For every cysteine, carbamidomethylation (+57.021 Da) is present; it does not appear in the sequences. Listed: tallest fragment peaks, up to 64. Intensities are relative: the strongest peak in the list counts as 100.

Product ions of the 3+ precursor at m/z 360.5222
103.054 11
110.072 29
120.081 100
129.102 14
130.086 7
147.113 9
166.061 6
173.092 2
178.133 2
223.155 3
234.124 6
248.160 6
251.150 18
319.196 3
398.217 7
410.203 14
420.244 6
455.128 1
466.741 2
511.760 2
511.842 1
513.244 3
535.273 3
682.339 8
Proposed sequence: FLHFDTATK
How sure: 99%
Mods: none
Formula: C51H74N12O14
Calculated monoisotopic mass: 1078.5447 Da
Backbone bonds with an ion: 8 of 8
Source protein: Nuclear pore complex protein Nup205 (NUP205, Q92621)
Residues the ladder does not order: none
Assigned peaks:
- H immonium, 110.072
- F immonium, 120.081
- y1-H2O, 129.102
- y1-NH3, 130.086
- y1, 147.113
- int(TA), 173.092
- int(LH-CO), 223.155
- y2, 248.160
- int(LH), 251.150
- y3, 319.196
- b3, 398.217
- y7 2+, 410.203
- y4, 420.244
- y8 2+, 466.741
- int(LHFD), 513.244
- y5, 535.273
- y6, 682.339

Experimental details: Sample species: Homo sapiens. Fragmentation | HCD.